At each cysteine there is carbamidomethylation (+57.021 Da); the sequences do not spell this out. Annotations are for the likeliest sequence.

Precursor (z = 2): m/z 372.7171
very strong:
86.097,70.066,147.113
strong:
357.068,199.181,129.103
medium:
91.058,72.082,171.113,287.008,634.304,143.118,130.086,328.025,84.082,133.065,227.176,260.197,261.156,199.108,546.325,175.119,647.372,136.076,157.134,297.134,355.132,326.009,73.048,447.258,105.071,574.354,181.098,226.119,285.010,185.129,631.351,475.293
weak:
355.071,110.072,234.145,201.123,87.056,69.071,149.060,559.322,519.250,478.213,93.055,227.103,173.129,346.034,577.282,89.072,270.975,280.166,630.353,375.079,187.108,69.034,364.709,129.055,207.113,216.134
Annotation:
Imm-P: 70.066
Imm-V: 72.082
Imm-K-NH3: 84.082
Imm-N: 87.056
y1-H2O: 129.103
y1-NH3: 130.086
y1: 147.113
a2: 171.113
b2-H2O: 181.098
b2: 199.108
y2: 261.156
b3-H2O: 280.166
y4: 447.258
y5: 546.325
y6: 647.372
ID: PTVSVNK, probability 0.99
Mods: none; Monoisotopic mass: 743.4178 Da; Mass error: +2.5 ppm; Backbone bonds with an ion: 5 of 6; Source protein: Phenylalanine--tRNA ligase beta subunit (FRS1, P15624); Protein positions: 2-8; Order not shown by the fragments: S4-V5

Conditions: Sample from Saccharomyces cerevisiae. Conditions of this sample: treatment: anti-FLAG pull-down (bait Xrn1-FLAG); extract: SDS-PAGE in-gel tryptic digest. For digestion, trypsin was used. Acquisition details: instrument Q Exactive, fragmentation HCD.